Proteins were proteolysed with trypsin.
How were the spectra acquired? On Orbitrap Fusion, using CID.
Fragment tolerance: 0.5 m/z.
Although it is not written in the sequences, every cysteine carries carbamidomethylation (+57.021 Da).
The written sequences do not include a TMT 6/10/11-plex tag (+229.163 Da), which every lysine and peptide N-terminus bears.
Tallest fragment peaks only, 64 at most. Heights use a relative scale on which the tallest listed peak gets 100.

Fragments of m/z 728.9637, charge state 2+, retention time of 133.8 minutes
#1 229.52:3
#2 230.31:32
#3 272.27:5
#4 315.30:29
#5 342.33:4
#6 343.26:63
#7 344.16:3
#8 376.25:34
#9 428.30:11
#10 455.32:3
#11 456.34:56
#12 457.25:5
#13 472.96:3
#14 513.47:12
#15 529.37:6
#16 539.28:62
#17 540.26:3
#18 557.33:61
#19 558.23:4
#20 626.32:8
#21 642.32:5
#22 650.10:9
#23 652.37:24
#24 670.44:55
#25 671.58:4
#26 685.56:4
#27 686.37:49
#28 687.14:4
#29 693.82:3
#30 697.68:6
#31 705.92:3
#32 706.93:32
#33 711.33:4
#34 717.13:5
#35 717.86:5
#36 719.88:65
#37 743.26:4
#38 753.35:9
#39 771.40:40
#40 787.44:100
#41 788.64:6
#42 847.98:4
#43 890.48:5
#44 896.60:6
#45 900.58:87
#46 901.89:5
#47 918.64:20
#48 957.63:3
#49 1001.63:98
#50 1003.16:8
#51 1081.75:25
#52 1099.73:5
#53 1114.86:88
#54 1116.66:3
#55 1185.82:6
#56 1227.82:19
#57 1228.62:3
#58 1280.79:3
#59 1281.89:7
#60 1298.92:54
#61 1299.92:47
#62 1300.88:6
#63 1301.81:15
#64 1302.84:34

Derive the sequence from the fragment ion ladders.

The neutral mass of the precursor (m/z 728.9637, 2+) is 1455.913 Da.

We read the y series from the C-terminus, starting from water plus a proton (19.018):
y1 376.25: +357.23 = K(+229.16)
y2 539.28: +163.03 = Y
y3 686.37: +147.09 = F
y4 787.44: +101.07 = T
y5 900.58: +113.14 = L/I
y6 1001.63: +101.05 = T
y7 1114.86: +113.23 = L/I
From the last y ion to the intact peptide (MH+): 342.06 = L/I with the terminal +229.16

b ladder, read from the N-terminal end, beginning with a proton (1.007):
b1 343.26: +342.25 = L/I with the terminal +229.16
b2 456.34: +113.08 = L/I
b3 557.33: +100.99 = T
b4 670.44: +113.11 = L/I
b5 771.40: +100.96 = T
b6 918.64: +147.24 = F
b7 1081.75: +163.11 = Y
From the last b ion to the whole peptide (MH+, less water): 357.16 = K(+229.16)

The peptide in the match is LLTLTFYK, at 1455.911 Da by calculation. Telling L from I takes more than these masses.

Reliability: 0.99
Interpreted peaks: 376.25 (y(1)), 539.28 (y(2)), 686.37 (y(3)), 787.44 (y(4)), 900.58 (y(5)), 1001.63 (y(6)), 1114.86 (y(7)), 343.26 (b(1)), 456.34 (b(2)), 557.33 (b(3)), 670.44 (b(4)), 771.40 (b(5)), 918.64 (b(6)), 1081.75 (b(7)), 652.37 (b(4)-H2O), 315.30 (a(1)), 428.30 (a(2)), 529.37 (a(3)), 719.88 (precursor-H2O^2), 457.25 (b(2)+i), 540.26 (y(2)+i), 558.23 (b(3)+i), 671.58 (b(4)+i)